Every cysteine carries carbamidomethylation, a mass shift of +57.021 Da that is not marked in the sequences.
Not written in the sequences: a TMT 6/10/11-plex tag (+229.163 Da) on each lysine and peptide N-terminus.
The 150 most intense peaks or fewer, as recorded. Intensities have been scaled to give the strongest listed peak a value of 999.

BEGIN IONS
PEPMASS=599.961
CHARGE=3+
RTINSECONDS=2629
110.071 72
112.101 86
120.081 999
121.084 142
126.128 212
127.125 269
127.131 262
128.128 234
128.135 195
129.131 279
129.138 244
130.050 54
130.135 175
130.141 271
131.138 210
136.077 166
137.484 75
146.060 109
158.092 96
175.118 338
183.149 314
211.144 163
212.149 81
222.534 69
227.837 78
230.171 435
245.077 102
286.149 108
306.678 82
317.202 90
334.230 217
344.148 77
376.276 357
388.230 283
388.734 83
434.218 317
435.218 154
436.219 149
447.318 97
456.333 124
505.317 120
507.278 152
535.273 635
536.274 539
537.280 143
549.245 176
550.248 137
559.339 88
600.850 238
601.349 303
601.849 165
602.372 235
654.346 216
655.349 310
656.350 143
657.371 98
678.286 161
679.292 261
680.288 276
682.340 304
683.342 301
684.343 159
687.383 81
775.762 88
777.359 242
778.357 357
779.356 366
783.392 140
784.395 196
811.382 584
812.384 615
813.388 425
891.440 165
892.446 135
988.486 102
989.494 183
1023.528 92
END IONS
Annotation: y1+ (175.118); y3+ (434.218); y4+ (549.245); y5+ (678.286); y6+ (777.359); b1+ (317.202); b2+ (535.273); b3+ (682.340); b4+ (811.382); y1-NH3+ (158.092); y2-NH3+ (286.149); a2+ (507.278); a3+ (654.346); a4+ (783.392); imm F (120.081); intact tag (230.171); reporter (126.128); reporter (127.125); reporter (127.131); reporter (128.128); reporter (128.135); reporter (129.131); reporter (129.138); reporter (130.135); reporter (130.141); reporter (131.138); imm F isotope (121.084); y3+ isotope (435.218); b4+ isotope (812.384); b4+ 2nd isotope (813.388)
Peptide candidates:
* SW[Dioxidation]FEPLVEDMQR (probable, 90%)
Modified residues: dioxidation on W2
Calculated mass: 1796.8606 Da
Intensity explained: 52%
Cleavages seen: 9 of 11
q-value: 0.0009
Protein match: Apolipoprotein E (APOE, P02649)
Residues: 281-292
Species: Homo sapiens
Residues the ladder does not order: P5-L6, M10-Q11

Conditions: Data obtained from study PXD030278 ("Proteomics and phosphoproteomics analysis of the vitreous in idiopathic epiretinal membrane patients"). Origin (species): Homo sapiens. Conditions of this sample: material: vitreous humor. Digested with trypsin. Acquisition details: instrument Orbitrap Exploris 480, fragmentation HCD.